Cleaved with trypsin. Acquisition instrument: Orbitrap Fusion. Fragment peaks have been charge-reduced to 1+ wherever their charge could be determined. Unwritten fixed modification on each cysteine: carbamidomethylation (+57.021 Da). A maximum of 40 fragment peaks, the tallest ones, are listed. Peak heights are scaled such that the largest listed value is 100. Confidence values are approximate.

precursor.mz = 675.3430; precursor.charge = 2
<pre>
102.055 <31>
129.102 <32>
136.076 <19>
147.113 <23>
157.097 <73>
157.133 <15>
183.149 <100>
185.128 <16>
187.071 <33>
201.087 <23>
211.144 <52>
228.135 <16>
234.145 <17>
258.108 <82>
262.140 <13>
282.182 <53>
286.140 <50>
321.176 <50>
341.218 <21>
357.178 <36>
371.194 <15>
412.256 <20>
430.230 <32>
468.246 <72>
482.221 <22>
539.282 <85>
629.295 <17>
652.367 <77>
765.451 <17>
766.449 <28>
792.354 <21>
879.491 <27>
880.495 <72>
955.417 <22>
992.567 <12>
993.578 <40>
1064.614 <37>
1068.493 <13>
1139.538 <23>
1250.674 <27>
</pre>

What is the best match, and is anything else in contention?
1) PLALYYFGYDK - 99%

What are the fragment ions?
* 129.102 = y1-H2O
* 136.076 = immonium Y
* 147.113 = y1
* 183.149 = a2
* 211.144 = b2
* 262.140 = y2
* 282.182 = b3
* 482.221 = y4
* 629.295 = y5
* 792.354 = y6
* 955.417 = y7
* 1068.493 = y8
* 1139.538 = y9